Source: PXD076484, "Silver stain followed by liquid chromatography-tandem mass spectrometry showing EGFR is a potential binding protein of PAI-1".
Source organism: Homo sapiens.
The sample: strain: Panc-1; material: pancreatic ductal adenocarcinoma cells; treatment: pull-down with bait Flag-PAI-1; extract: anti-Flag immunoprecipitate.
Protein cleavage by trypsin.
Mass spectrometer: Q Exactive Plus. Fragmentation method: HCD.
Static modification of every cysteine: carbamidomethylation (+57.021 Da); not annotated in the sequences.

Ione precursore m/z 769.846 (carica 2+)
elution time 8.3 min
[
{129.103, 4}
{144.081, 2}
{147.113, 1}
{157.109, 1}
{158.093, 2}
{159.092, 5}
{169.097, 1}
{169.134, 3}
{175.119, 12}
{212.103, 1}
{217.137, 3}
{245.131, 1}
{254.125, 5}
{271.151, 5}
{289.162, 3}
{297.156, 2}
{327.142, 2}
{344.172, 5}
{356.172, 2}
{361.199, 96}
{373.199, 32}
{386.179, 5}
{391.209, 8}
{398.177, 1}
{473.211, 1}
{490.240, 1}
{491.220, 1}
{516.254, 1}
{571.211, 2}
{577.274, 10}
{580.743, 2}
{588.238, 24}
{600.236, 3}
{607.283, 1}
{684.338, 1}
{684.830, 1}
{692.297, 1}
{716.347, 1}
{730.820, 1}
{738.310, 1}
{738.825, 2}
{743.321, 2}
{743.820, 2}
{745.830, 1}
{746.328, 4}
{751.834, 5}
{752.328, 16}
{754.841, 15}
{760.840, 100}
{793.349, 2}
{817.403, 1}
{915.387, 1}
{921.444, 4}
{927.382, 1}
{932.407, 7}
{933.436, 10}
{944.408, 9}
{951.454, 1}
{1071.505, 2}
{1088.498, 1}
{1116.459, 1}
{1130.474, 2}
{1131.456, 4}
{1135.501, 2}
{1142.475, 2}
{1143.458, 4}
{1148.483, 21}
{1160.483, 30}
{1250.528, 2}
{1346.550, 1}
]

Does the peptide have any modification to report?
None.

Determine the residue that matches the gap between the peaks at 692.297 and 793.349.
The gap comes to 101.052. The residue that fits is threonine (T), residue mass 101.048.

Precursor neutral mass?
The m/z less the proton mass (1.00728), all multiplied by 2, is 1537.677 Da.

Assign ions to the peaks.
- y1 +K, 147.11
- b3 +RFG, 361.20
- b4 +E, 490.24
- b5 +S, 577.27
- b6 +D, 692.30
- b7 +T, 793.35
- y1-H2O, 129.10
- y8-H2O, 944.41
- y10-H2O, 1160.48
- y10-H2O^2, 580.74
- b3-NH3, 344.17
- b4-NH3, 473.21
- parent-H2O^2, 760.84

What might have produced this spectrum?
RFGESDTENQNNK
Certainty: 98%
Alternatives: none

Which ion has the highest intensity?
At m/z 760.840 the ion is parent-H2O^2, which denotes the whole peptide after loss of water.